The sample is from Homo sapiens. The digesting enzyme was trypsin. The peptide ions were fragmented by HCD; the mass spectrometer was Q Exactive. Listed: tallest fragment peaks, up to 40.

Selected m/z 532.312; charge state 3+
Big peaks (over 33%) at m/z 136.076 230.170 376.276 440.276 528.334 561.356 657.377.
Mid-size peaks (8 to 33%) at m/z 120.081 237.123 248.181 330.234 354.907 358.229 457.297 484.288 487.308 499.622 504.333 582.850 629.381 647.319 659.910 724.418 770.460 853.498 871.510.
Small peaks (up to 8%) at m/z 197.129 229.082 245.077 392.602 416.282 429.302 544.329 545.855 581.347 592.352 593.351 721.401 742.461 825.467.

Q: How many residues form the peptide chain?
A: Length: 10 residues.

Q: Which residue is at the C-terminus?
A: Lysine (K).

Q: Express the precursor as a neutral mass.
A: 1593.914 Da, which is the difference m/z − 1.00728 multiplied by 3.

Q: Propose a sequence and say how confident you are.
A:
1. (tmt)-QVAEITYGQK(tmt) (99%)

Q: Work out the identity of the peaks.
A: 376.276 y1, 504.333 y2, 561.356 y3, 724.418 y4, 825.467 y5, 358.229 b1, 457.297 b2, 528.334 b3, 657.377 b4, 770.460 b5, 871.510 b6, 487.308 y2-NH3, 544.329 y3-NH3, 853.498 b6-H2O, 330.234 a1, 429.302 a2, 629.381 a4, 742.461 a5, 136.076 imm(Y), 230.170 cleaved tag

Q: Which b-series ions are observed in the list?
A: b1, b2, b3, b4, b5 and b6.